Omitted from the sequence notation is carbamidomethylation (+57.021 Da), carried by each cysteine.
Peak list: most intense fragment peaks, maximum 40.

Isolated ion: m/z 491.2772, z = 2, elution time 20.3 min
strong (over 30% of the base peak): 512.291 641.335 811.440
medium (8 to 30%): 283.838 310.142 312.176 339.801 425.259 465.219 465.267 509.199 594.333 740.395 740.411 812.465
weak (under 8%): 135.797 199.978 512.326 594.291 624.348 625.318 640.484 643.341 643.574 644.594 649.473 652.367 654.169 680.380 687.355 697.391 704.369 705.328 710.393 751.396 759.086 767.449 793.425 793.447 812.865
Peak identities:
y2: 312.176
y3: 425.259
y4: 512.291
y5: 641.335
y6: 740.411
y7: 811.440
y7-H2O: 793.425
b7-H2O: 652.367
Candidate: AVAVESIHR (prob. 0.99)
PTMs: none | Share of listed intensity explained: 56% | Bonds covered: 6 of 8 | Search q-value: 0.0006 | Order not shown by the fragments: A1-V2, H8-R9

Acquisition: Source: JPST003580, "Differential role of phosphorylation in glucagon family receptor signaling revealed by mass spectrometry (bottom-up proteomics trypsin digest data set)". The sample is from Homo sapiens. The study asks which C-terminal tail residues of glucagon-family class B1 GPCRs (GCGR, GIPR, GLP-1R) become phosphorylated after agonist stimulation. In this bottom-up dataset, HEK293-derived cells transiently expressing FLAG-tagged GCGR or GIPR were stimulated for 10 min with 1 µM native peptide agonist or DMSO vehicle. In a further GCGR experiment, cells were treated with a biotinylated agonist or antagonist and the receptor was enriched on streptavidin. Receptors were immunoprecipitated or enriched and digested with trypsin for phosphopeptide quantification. Sample details: strain: FreeStyle 293-F; material: cells; treatment: glucagon (1-29); dose: 1 µM; time: 10 min. enzyme=trypsin.